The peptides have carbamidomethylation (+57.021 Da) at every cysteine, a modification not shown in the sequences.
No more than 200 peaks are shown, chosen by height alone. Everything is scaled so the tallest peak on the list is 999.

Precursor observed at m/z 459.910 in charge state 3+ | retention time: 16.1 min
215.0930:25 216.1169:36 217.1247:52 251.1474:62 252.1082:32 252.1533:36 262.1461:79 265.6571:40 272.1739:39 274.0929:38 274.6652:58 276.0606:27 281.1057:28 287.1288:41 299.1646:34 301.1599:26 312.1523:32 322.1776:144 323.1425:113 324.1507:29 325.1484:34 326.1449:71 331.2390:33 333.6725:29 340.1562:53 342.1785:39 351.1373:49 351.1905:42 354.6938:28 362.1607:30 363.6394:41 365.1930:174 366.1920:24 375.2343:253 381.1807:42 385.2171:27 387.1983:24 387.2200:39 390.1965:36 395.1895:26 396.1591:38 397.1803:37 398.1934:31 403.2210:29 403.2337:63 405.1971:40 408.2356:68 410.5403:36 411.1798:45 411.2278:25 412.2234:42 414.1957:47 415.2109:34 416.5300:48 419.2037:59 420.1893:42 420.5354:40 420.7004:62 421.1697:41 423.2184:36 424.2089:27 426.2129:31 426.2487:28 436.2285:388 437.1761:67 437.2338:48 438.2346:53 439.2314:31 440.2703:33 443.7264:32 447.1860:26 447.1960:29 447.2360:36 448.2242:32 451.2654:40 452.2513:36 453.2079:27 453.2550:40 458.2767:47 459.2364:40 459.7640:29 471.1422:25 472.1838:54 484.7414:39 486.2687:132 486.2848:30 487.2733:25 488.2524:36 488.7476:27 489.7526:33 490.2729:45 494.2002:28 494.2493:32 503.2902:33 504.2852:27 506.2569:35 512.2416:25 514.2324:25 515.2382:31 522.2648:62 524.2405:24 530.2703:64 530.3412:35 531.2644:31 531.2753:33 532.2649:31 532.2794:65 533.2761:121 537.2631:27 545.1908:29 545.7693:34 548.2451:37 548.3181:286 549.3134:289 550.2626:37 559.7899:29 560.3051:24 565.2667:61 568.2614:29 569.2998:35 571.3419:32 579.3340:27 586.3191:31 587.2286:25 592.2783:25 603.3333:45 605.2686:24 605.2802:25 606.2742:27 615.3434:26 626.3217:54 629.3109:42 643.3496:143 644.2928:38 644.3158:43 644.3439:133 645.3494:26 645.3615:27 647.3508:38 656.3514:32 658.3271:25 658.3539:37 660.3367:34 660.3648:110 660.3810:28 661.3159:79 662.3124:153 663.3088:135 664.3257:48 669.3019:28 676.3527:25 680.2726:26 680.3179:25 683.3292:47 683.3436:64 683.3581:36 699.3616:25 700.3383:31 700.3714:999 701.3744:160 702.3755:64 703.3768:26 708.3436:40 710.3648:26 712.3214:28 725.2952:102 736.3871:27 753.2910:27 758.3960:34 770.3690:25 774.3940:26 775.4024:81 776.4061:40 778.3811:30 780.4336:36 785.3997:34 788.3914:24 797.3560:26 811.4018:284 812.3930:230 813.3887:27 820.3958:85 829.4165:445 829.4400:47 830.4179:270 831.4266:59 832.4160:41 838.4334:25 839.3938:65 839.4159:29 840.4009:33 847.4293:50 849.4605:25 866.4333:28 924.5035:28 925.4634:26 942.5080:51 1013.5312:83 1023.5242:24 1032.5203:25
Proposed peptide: LHNAIEGGT(-18.01)QLSR
Reliability: fairly high
Modifications: dehydration on T9
Formula: C58H96N20O19
Matched intensity: 44%
From protein: H/ACA ribonucleoprotein complex subunit DKC1 (DKC1, O60832)
Location: 159-171
Taxon: Homo sapiens
Measured neutral mass: 1376.708 Da
Order not shown by the fragments: L1-H2, S12-R13
Assigned peaks:
251.1474	b2
252.1082	internal-HN
262.1461	y2
322.1776	y6^2
323.1425	internal-HNA
326.1449	internal-GGT(-18.01)Q
342.1785	y7-NH3^2
365.1930	b3
375.2343	y3
408.2356	a4
415.2109	y8^2
419.2037	b4-NH3
436.2285	b4
437.2338	b4 iso1
486.2687	y4-NH3
487.2733	y4-NH3 iso1
503.2902	y4
532.2794	b5-NH3
549.3134	b5
569.2998	y5-NH3
586.3191	y5
626.3217	y6-NH3
643.3496	y6
660.3367	b6-H2O
683.3436	y7-NH3
700.3714	y7
701.3744	y7 iso1
702.3755	y7 iso2
703.3768	y7 iso3
774.3940	b8-H2O
811.4018	y8-H2O
812.3930	y8-NH3
829.4165	y8
830.4179	y8 iso1
831.4266	y8 iso2
925.4634	y9-NH3
942.5080	y9
1013.5312	y10

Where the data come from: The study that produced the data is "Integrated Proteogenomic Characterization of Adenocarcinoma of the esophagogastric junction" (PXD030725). Sampled organism(s): Homo sapiens. Sample conditions: material: esophagogastric junction tissue. The proteins had been digested by trypsin. Measured on autoflex.